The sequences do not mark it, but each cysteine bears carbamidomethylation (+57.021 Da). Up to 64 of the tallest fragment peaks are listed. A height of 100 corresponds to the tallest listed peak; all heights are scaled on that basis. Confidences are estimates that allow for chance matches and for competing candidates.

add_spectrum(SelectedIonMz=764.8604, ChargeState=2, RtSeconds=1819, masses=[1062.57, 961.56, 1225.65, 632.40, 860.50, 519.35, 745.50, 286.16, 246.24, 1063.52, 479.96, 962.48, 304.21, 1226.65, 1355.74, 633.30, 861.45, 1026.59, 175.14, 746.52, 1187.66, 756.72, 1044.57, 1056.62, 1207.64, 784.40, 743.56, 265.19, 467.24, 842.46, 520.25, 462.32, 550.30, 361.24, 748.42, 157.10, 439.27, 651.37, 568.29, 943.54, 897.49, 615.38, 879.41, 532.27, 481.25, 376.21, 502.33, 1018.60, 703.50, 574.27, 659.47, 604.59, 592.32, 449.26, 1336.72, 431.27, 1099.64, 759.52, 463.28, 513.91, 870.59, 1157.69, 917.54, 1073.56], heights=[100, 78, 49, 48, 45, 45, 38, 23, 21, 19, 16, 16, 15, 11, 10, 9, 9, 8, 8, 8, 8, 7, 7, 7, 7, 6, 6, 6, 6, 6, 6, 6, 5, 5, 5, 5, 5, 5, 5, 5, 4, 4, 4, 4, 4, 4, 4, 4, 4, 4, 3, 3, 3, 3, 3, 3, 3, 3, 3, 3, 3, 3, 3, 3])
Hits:
1) SSEYTTDILGTDAR (0.99)
Modified residues: none
Precursor mass error: +0.6 ppm
Intensity explained: 82%
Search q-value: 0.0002
Measured neutral mass: 1527.706 Da
Order taken from the database: S1-E3, A13-R14
Fragment annotation: 175.14 -> b2 or y1 | 246.24 -> y2 | 286.16 -> b3-H2O | 304.21 -> b3 | 361.24 -> y3 | 439.27 -> a4 | 449.26 -> b4-H2O | 462.32 -> y4 | 467.24 -> b4 | 502.33 -> y5-NH3 | 519.35 -> y5 | 520.25 -> y5 isotope | 550.30 -> b5-H2O | 568.29 -> b5 | 615.38 -> y6-NH3 | 632.40 -> y6 | 633.30 -> y6 isotope | 651.37 -> b6-H2O | 745.50 -> y7 | 746.52 -> y7 isotope | 784.40 -> b7 | 842.46 -> y8-H2O | 860.50 -> y8 | 861.45 -> y8 isotope | 879.41 -> b8-H2O | 897.49 -> b8 | 943.54 -> y9-H2O | 961.56 -> y9 | 962.48 -> y9 isotope | 1044.57 -> y10-H2O | 1062.57 -> y10 | 1063.52 -> y10 isotope | 1207.64 -> y11-H2O | 1225.65 -> y11 | 1226.65 -> y11 isotope

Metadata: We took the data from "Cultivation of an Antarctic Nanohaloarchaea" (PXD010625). The study cultivates the Antarctic nanohaloarchaeon Candidatus Nanohaloarchaeum antarcticus and shows it depends on the haloarchaeal host Halorubrum lacusprofundi. Proteomics of an enrichment co-culture rich in the nanohaloarchaeon assessed its metabolic pathways and the very large SPEARE protein. Protein from one culture was separated by gel electrophoresis into molecular-weight slices, and each slice was analysed. The sample: run type: fraction series; organism: Candidatus Nanohaloarchaeum antarcticus with Halorubrum lacusprofundi (enrichment co-culture); material: cells (whole cell protein extract); extract: SDS-PAGE gel slice, in-gel trypsin digest; fraction: gel slice below 52 kDa. The protein sample was treated with trypsin for digestion. MS used: Orbitrap Fusion Lumos. The fragment scans are low resolution (about ±0.5 m/z).